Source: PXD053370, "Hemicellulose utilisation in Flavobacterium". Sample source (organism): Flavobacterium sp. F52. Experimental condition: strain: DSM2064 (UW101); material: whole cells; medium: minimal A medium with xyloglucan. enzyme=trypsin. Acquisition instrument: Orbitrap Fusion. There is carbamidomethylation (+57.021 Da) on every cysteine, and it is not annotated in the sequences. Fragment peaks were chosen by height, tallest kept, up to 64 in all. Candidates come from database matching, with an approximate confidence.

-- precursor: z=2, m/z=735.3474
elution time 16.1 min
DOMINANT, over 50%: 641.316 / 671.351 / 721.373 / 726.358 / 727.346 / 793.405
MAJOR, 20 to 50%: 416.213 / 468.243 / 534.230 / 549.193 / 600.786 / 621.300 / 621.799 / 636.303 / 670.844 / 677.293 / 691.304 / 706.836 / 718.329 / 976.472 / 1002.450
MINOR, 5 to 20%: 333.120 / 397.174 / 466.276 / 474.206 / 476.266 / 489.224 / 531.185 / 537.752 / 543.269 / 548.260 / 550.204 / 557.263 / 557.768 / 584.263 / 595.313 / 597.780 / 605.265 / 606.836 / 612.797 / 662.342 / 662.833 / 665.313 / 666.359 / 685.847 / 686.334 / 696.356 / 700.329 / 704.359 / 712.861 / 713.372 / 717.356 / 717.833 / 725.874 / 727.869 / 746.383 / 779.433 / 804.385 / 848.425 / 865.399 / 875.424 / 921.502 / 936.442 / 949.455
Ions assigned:
468.24 → y(4)
696.36 → y(6) +LD
793.41 → y(7) +P
921.50 → y(8) +K
612.80 → y(11)^2 +SSE
641.32 → y(12)^2 +G
706.84 → y(13)^2 +M
333.12 → b(4)
549.19 → b(6) +SE
677.29 → b(7) +K
1002.45 → b(10) +PLD
531.19 → b(6)-H2O
Best hit: GMGSSEKPLDGYTK [secure]
Modified residues: none
Molecular formula: C62H100N16O23S
Mass error: -4.5 ppm
Explained intensity: 27%
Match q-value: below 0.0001
Observed mass: 1468.680 Da
Order not shown by the fragments: S5-E6, L9-D10, G11-K14